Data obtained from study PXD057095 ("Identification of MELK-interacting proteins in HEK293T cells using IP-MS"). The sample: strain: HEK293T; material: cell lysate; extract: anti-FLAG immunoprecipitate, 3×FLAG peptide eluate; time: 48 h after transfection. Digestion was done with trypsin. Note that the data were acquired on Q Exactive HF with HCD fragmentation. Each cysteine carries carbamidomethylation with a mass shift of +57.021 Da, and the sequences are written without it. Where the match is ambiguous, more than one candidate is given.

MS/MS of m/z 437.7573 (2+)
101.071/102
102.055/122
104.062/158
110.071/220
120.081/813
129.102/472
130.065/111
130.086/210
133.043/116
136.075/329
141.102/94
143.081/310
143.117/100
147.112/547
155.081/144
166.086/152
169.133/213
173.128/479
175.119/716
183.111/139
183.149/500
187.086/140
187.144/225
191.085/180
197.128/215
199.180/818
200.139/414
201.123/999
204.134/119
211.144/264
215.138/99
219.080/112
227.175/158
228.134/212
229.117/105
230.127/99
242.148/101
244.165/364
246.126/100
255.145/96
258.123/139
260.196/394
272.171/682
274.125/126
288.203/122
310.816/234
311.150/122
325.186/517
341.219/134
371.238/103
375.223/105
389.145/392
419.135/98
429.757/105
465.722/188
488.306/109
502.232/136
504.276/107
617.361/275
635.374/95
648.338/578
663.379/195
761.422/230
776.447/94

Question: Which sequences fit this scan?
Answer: {"IICLDLK": 0.99}

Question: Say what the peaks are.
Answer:
- y1-H2O, 129.102
- y1-NH3, 130.086
- imm(C(cam)), 133.043
- y1, 147.112
- a2, 199.180
- b2, 227.175
- y2, 260.196
- y3, 375.223
- y4, 488.306
- y5, 648.338
- y6, 761.422